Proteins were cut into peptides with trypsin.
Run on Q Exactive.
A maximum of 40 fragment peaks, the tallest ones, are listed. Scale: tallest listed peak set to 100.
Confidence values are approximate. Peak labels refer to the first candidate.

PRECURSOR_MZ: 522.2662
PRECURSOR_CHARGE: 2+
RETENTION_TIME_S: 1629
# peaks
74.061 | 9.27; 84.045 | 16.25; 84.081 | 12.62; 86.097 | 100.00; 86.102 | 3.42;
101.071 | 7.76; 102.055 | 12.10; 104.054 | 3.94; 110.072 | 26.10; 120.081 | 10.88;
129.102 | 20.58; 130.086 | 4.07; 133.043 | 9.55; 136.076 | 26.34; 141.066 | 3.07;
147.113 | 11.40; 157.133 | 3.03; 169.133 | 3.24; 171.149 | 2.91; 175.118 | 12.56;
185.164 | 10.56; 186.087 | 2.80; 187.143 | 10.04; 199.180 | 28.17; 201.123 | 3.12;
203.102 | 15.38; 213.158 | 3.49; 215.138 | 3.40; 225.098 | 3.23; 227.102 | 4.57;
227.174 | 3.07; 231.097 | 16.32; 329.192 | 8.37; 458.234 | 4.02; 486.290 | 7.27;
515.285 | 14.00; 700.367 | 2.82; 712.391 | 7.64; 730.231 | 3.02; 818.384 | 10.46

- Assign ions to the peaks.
  147.113 (y1+ +K), 486.290 (y4+ +PEL), 712.391 (y6+ +PE), 231.097 (b2+ +TE), 129.102 (y1-H2O+), 130.086 (y1-NH3+), 74.061 (a1+), 203.102 (a2+), 84.045 (imm(E-H2O)), 84.081 (imm(K-NH3)), 86.097 (imm(L/I)), 102.055 (imm(E))

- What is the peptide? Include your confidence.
  TETPEPELK [99%]

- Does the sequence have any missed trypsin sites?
  No missed sites.

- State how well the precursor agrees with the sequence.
  By calculation the m/z is 522.2664, which means an error of -0.4 ppm.